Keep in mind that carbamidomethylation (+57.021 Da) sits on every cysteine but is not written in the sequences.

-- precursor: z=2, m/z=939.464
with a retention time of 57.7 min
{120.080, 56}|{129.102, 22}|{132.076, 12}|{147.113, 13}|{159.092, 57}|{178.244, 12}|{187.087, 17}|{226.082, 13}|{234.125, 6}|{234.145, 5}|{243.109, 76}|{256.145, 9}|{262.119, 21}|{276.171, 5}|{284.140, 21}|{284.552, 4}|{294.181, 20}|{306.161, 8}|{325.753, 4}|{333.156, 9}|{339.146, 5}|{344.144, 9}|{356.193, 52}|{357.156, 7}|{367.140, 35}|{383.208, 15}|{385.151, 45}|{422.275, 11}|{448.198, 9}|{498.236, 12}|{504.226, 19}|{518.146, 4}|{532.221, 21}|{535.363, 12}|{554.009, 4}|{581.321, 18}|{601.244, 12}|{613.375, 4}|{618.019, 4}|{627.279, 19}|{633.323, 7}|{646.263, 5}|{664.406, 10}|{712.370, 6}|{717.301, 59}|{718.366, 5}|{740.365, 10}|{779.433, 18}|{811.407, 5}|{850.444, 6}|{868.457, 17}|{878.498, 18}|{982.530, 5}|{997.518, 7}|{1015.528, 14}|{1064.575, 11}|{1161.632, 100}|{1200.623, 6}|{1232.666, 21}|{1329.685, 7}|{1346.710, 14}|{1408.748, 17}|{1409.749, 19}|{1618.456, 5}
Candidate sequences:
  (-18.01)-ESWFNAPWVDELKFK	moderate
Measured neutral mass: 1876.913 Da
Fragment matches: immonium F (120.080) | y1-H2O (129.102) | y1 (147.113) | immonium W (159.092) | FN-CO internal (234.125) | PW-CO internal (256.145) | FN internal (262.119) | y2-H2O (276.171) | PW internal (284.140) | y2 (294.181) | FNA internal (333.156) | VDE internal (344.144) | a3 (357.156) | b3-H2O (367.140) | PWV internal (383.208) | b3 (385.151) | y3 (422.275) | WFN internal (448.198) | PWVD internal (498.236) | a4 (504.226) | b4 (532.221) | y4 (535.363) | y9 2+ (581.321) | PWVDE internal (627.279) | b5 (646.263) | y5 (664.406) | b6 (717.301) | PWVDEL internal (740.365) | y6 (779.433) | y7 (878.498) | y8 (1064.575) | y9 (1161.632) | y10 (1232.666) | y11-NH3 (1329.685) | y11 (1346.710)

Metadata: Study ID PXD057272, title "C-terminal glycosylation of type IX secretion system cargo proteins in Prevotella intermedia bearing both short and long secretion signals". Taxonomy: Prevotella intermedia ATCC 25611 = DSM 20706. Conditions of this sample: strain: ATCC 25611; medium: brain-heart infusion and tryptic soy broth with hemin, vitamin K and cysteine; time: 24 h growth. Digest: trypsin. For these measurements the instrument was Orbitrap Fusion Lumos.